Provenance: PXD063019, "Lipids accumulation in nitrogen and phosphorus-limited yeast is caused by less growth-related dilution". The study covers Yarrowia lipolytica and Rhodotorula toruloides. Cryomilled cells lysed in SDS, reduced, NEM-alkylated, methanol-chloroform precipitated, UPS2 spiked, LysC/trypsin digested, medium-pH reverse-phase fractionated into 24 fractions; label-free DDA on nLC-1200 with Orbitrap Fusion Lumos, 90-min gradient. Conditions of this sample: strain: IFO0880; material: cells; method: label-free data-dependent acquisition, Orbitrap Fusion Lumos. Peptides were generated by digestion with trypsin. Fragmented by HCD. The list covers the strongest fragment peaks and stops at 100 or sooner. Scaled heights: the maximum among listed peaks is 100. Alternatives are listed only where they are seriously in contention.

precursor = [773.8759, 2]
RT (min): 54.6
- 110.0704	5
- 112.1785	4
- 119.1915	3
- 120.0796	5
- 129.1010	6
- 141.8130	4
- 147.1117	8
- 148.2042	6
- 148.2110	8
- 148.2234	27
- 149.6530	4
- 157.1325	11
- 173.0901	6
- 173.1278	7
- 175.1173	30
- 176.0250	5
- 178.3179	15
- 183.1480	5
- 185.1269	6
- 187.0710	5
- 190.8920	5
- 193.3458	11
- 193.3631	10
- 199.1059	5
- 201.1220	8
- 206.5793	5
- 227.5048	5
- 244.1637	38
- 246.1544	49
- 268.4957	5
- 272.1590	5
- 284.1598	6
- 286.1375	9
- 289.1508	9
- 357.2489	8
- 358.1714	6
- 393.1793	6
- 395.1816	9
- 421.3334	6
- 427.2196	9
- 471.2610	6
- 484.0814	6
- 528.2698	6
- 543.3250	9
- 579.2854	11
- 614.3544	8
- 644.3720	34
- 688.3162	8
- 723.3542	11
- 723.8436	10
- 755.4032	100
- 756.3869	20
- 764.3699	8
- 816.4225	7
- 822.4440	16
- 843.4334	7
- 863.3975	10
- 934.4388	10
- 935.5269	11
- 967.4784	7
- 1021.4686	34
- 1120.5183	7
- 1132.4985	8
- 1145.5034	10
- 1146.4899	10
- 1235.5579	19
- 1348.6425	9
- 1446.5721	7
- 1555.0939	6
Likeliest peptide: TPIDVSAGEGWTTGR
Confidence in the match: 99%
Precursor mass error: -3.3 ppm
Cleavages seen: 8 of 14
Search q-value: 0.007
Observed mass: 1545.737 Da
Residues the ladder does not order: G8-G14
Peak assignments:
m/z 175.1173: y1
m/z 863.3975: y8
m/z 934.4388: y9
m/z 1021.4686: y10
m/z 1120.5183: y11
m/z 1235.5579: y12
m/z 1348.6425: y13
m/z 723.3542: y14++
m/z 199.1059: b2
m/z 427.2196: b4
m/z 395.1816: y7-NH3++